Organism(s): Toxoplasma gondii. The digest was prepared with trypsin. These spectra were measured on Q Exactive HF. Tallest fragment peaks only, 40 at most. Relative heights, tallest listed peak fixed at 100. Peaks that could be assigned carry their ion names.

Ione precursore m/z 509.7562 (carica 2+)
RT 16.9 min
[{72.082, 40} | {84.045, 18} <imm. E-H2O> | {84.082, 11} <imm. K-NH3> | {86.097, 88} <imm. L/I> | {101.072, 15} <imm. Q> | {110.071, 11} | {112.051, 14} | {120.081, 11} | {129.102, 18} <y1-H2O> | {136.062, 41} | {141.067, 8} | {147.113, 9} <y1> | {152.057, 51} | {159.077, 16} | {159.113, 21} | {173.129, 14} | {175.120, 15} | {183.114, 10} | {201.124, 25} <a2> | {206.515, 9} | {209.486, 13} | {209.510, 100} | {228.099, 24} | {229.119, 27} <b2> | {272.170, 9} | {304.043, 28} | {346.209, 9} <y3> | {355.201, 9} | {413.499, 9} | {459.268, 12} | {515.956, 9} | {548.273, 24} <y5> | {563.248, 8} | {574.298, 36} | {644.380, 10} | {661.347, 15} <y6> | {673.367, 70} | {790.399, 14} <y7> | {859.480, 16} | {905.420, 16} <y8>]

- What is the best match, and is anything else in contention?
  1) LDELSDAQK | 99%

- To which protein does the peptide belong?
  Transmembrane protein (TGME49_212300, S8G5E3), residues 138 to 146.

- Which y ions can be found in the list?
  y1, y3, y5, y6, y7 and y8.

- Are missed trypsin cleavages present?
  No, none.